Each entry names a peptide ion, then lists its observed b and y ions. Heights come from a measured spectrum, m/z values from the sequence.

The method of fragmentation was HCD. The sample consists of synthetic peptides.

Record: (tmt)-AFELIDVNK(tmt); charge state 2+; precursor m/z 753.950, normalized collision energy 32
301.207|60 [b1]
376.276|40 [y1]
448.276|34 [b2]
490.319|39 [y2]
577.318|81 [b3]
589.387|100 [y3]
690.402|70 [b4]
704.414|68 [y4]
803.486|48 [b5]
817.498|42 [y5]
918.513|96 [b6]
930.582|40 [y6]
1017.582|27 [b7]
1059.625|27 [y7]
1131.625|13 [b8]
1206.693|38 [y8]

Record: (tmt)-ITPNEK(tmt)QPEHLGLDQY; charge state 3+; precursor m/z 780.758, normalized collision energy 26
635.382|100 [b7^2]
748.430|100 [b9^2]
816.959|100 [b10^2]
873.501|33 [b11^2]

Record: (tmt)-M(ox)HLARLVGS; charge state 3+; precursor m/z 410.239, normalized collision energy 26
106.050|18 [y1]
163.071|13 [y2]
257.636|21 [b2^2]
314.178|6 [b3^2]
358.227|5 [y7^2]
375.224|5 [y4]
377.206|7 [b1]
426.756|3 [y8^2]
427.747|10 [b5^2]
484.289|13 [b6^2]
514.265|50 [b2]
531.325|13 [y5]
533.823|21 [b7^2]
562.334|22 [b8^2]
602.362|100 [y6]
715.446|38 [y7]

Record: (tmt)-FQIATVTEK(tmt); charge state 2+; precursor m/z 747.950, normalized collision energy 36
376.276|49 [y1]
377.239|57 [b1]
505.297|100 [b2]
606.366|55 [y3]
618.381|51 [b3]
689.418|50 [b4]
705.434|27 [y4]
790.466|40 [b5]
806.482|42 [y5]
877.519|73 [y6]
889.534|29 [b6]
990.582|47 [b7]
1118.662|31 [y8]
1119.625|18 [b8]

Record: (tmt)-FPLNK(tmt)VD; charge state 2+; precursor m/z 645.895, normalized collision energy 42
377.239|100 [b1]
457.779|2 [y6^2]
474.291|9 [b2]
529.842|19 [b5^2]
579.376|6 [b6^2]
587.375|14 [b3]
590.371|20 [y3]
701.418|14 [b4]
704.414|32 [y4]
817.498|15 [y5]
914.551|87 [y6]